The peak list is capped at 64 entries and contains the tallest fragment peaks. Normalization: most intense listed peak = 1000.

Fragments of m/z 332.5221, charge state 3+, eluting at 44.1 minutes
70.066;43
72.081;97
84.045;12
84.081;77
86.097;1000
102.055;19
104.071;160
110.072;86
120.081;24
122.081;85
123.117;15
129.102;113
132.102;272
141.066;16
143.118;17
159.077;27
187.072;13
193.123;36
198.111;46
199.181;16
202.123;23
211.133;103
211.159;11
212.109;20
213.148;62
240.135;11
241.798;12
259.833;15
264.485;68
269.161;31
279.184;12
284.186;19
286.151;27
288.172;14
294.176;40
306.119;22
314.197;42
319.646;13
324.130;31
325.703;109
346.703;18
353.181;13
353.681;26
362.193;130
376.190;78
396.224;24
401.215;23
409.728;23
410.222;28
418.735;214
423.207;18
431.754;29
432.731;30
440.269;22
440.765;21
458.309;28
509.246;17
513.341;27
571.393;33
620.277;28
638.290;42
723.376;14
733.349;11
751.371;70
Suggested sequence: GEHGKEILL
ID confidence: 95%
Alternative assignments: ADHVQSLLL (5%)
More than one sequence is compatible with the scan.
Mods: none
Molecular formula: C44H74N12O14
Calculated mass: 994.5447 Da
Error: -0.3 ppm
Matched intensity: 48%
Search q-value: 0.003
Stretches of unproven order: G1-E2, G4-K5
Fragment annotation (first sequence): Imm-E-H2O = 84.045, Imm-K-NH3 = 84.081, Imm-L/I = 86.097, Imm-E = 102.055, Imm-H = 110.072, y1 = 132.102, a2 = 159.077, b2 = 187.072, b3-H2O = 306.119, b6++ = 319.646, b3 = 324.130, b7++ = 376.190, b8++ = 432.731, b5 = 509.246, b6-H2O = 620.277, b6 = 638.290, a7 = 723.376, b7 = 751.371

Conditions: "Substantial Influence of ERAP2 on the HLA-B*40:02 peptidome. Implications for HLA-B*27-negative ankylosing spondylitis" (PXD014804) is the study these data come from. The origin of the sample is Homo sapiens. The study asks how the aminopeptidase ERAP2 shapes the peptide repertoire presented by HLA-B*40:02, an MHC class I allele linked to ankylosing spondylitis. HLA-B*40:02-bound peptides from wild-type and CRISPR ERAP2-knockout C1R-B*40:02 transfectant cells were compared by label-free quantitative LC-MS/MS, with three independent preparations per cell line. Sample conditions: strain: HMy2.C1R transfected with HLA-B*40:02; material: B lymphoblastoid cells; extract: HLA class I-bound peptides (W6/32 immunoaffinity, acid elution). Was there a digestion step? No, the peptides were measured without protease treatment. Instrument used: Q Exactive. Fragmentation used: HCD.